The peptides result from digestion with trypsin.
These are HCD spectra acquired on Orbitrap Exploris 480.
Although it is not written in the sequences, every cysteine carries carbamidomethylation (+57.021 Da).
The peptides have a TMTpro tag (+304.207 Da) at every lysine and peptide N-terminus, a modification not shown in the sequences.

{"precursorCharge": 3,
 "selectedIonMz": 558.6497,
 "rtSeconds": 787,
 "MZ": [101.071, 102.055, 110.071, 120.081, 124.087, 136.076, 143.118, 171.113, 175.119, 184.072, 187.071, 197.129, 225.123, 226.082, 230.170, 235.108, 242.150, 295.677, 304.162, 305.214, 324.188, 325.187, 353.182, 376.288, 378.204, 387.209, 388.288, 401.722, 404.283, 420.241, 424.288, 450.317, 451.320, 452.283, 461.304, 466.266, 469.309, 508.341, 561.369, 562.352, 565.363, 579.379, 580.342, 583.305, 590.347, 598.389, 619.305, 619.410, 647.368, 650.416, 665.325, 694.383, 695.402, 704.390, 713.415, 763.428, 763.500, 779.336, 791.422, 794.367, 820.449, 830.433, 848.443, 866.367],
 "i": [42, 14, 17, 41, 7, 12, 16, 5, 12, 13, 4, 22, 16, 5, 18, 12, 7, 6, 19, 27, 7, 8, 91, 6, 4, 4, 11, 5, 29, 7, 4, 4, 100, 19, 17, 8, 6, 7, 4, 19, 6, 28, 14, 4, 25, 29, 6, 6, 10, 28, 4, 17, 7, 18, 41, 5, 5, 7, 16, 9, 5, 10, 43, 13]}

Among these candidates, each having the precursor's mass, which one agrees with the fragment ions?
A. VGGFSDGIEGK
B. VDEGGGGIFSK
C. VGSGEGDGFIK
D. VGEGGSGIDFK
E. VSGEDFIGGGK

D

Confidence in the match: 99%
Ion assignments:
imm(E) 102.055
imm(F) 120.081
intact tag 305.214
a1 376.288
b1 404.283
y1 451.320
b2 461.304
a3 562.352
b3 590.347
y2 598.389
b4 647.368
y3-H2O 695.402
b5 704.390
y3 713.415
a6 763.428
b6 791.422
a7 820.449
b7-H2O 830.433
b7 848.443